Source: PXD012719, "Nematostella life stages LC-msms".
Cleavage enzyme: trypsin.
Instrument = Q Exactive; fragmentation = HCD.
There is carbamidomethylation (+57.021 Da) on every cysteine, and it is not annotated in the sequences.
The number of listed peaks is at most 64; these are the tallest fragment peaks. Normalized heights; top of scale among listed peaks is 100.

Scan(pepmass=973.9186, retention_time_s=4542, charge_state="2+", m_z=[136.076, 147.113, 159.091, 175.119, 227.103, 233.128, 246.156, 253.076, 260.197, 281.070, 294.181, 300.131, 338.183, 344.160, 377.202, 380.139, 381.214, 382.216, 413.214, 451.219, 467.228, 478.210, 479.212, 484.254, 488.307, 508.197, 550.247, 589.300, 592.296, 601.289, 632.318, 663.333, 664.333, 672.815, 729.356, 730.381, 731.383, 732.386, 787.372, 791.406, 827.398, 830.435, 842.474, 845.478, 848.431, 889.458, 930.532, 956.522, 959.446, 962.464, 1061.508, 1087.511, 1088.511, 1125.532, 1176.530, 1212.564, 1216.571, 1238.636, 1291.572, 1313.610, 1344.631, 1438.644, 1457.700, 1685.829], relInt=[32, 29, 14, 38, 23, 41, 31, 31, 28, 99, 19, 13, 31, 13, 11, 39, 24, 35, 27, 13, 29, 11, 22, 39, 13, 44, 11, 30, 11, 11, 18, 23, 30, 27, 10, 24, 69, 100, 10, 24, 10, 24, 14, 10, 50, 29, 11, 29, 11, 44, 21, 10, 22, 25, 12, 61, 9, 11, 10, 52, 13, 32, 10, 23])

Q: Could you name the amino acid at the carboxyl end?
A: The residue is arginine (R).

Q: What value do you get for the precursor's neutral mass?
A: 1945.823 Da. Working: subtract the proton mass 1.00728 from the m/z, then multiply by 2.

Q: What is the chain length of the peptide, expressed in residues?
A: 16 amino acid residues.

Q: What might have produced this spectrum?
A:
- EDEPYTSYNGPQVEYR: 0.90

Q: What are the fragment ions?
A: 136.076 imm. Y, 175.119 y1, 338.183 y2, 467.228 y3, 787.372 y13(2+), 791.406 y6, 848.431 y7, 962.464 y8, 1125.532 y9, 1212.564 y10, 1313.610 y11

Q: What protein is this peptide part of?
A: Tight junction protein ZO-1 (NEMVEDRAFT_v1g242549, A7S398), residues 471 to 486.

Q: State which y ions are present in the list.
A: y1, y2, y3, y6, y7, y8, y9, y10, y11 and y13.

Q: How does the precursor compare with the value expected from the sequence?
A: Calculated m/z 973.9238 implies an error of -5.3 ppm.